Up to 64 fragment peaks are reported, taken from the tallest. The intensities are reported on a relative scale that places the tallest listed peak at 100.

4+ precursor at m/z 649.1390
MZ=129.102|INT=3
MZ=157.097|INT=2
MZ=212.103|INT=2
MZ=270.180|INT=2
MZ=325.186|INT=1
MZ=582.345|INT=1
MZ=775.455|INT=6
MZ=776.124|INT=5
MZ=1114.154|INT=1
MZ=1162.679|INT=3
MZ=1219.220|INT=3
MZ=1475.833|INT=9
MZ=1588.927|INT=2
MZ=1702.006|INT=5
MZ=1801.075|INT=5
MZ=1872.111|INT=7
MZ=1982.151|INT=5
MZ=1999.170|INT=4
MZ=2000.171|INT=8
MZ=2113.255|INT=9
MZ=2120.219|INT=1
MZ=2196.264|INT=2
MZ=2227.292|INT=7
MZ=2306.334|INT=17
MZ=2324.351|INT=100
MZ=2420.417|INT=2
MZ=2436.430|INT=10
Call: GVLPNIQAVLLPKKTESHHKAKGK (confidence 0.90)
Monoisotopic mass: 2592.5228 Da | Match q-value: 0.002 | Measured neutral mass: 2592.527 Da | Order not shown by the fragments: G1-V2, V9-L10, P12-K24
Ions assigned: 129.10 is a2 | 157.10 is b2 | 212.10 is PN internal | 270.18 is b3 | 325.19 is LPN internal | 775.46 is y21+++ | 1114.15 is y20++ | 1162.68 is y21++ | 1219.22 is y22++ | 1475.83 is y13 | 1588.93 is y14 | 1801.08 is y16 | 1872.11 is y17 | 1982.15 is y18-H2O | 2000.17 is y18 | 2113.26 is y19 | 2227.29 is y20 | 2306.33 is y21-H2O | 2324.35 is y21 | 2420.42 is y22-NH3

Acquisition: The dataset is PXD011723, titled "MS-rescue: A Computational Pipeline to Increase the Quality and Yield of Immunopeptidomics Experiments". Biological source: Homo sapiens. Sample conditions: strain: Jurkat; material: cells; health: T-cell acute lymphoblastic leukemia; treatment: lysis with sodium deoxycholate; dose: 0.25% (w/v); extract: HLA class I immunoprecipitation (W6/32); fraction: pooled odd fractions. No protease digestion was performed before the peptides were measured. Analysis was carried out on Orbitrap Fusion Lumos.